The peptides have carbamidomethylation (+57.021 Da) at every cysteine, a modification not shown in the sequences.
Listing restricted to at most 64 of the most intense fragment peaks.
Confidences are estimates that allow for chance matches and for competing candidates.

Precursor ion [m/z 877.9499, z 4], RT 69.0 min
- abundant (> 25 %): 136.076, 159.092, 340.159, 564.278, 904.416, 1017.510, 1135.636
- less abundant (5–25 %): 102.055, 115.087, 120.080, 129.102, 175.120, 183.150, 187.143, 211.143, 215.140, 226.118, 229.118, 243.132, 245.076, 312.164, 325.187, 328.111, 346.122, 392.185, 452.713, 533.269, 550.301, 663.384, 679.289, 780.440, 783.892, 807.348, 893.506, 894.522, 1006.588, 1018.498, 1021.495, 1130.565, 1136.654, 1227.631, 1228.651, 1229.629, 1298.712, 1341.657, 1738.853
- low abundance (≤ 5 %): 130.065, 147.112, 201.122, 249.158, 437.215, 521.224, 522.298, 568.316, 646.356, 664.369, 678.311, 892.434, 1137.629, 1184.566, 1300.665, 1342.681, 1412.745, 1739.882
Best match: TILESHVILEYIDETWPQNPILPQDPYER [0.99]
Formula: C161H242N38O50
Error: +4.1 ppm
Matched intensity: 77%
Neutral mass: 3507.770 Da
Order taken from the database: T1-I2, L3-V7, I12-W16, P17-Q18, P26-E28
Peak labels: 175.120 (y1) | 564.278 (y4) | 340.159 (y5 2+) | 807.348 (y6) | 904.416 (y7) | 452.713 (y7 2+) | 1017.510 (y8) | 1130.565 (y9) | 1227.631 (y10) | 1341.657 (y11) | 783.892 (y13 2+) | 215.140 (b2) | 780.440 (b7) | 893.506 (b8) | 1006.588 (b9) | 1135.636 (b10) | 568.316 (b10 2+) | 1298.712 (b11) | 1342.681 (b23-H2O 2+) | 187.143 (a2) | 183.150 (int. PI-CO) | 201.122 (int. ID-CO) | 211.143 (int. PI) | 226.118 (int. PQ) | 229.118 (int. ID) | 243.132 (int. LE) | 245.076 (int. DE) | 325.187 (int. NPI) | 346.122 (int. DET) | 437.215 (int. PQNP) | 521.224 (int. EYID) | 550.301 (int. PQNPI) | 663.384 (int. PQNPIL) | 664.369 (int. PILPQD) | 102.055 (imm E) | 136.076 (imm Y) | 159.092 (imm W)

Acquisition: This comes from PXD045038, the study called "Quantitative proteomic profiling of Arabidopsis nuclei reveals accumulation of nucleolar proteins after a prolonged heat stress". The sample analysed here came from Arabidopsis thaliana. Proteolysis: trypsin. The measurements were made on Q Exactive Plus.